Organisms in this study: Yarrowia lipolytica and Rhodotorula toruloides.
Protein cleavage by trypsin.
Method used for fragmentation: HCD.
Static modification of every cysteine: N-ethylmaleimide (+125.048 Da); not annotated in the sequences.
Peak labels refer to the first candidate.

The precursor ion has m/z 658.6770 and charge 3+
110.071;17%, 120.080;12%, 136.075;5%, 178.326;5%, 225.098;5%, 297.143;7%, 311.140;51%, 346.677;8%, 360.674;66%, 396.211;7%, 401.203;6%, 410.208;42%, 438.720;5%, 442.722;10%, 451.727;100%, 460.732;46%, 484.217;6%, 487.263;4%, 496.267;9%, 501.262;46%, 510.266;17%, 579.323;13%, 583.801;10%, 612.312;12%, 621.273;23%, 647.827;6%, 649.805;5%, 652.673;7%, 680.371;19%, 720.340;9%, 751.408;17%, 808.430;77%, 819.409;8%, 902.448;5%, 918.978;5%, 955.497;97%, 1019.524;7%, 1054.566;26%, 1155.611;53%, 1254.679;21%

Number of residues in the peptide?
19 amino acid residues.

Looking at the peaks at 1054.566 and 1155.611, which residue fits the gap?
Observed 101.045, residue mass 101.048, matched to threonine (T).

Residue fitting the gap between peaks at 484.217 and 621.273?
Observed 137.056, residue mass 137.059, matched to histidine (H).

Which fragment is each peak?
579.323 y5, 680.371 y6, 751.408 y7, 808.430 y8, 955.497 y9, 1054.566 y10, 1155.611 y11, 1254.679 y12, 918.978 y18++, 225.098 b2, 484.217 b5, 621.273 b6, 311.140 b6++, 720.340 b7, 360.674 b7++, 819.409 b8, 410.208 b8++, 460.732 b9++, 1019.524 b10, 510.266 b10++, 583.801 b11++, 612.312 b12++, 647.827 b13++, 401.203 b8-H2O++, 902.448 b9-H2O, 451.727 b9-H2O++, 501.262 b10-H2O++, 652.673 parent-H2O+++, 110.071 immonium H, 120.080 immonium F

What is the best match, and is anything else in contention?
  HSTTGHVVTVFGATSFLGR: 99%

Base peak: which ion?
m/z 451.727 is b9-H2O++: the first 9 residues (HSTTGHVVT), charge 2+ after loss of water.

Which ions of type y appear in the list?
y5, y6, y7, y8, y9, y10, y11, y12 and y18.

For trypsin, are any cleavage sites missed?
None present.